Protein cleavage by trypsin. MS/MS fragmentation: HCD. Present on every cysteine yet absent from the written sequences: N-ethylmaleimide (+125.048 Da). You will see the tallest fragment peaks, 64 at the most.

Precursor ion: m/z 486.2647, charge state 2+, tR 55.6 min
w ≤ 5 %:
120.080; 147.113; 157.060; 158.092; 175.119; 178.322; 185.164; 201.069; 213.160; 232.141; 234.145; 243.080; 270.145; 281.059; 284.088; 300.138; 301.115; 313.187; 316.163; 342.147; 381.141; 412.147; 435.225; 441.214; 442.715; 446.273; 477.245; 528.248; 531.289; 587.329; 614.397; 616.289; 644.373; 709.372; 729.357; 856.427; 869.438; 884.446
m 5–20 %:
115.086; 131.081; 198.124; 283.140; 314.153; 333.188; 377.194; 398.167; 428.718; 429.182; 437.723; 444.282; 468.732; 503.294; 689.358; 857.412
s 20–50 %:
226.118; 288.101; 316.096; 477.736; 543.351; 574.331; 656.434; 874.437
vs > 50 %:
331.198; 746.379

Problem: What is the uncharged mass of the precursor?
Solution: 970.515 Da = 2 × (m/z − 1.00728).

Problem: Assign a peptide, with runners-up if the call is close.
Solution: SCIVLPSK - 0.99

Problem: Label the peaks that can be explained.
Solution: y1 147.113, y2 234.145, a2 288.101, y3-H2O 313.187, b2 316.096, y3 331.198, b3 429.182, internal-CIV 441.214, y4 444.282, b4 528.248, y5 543.351, y6 656.434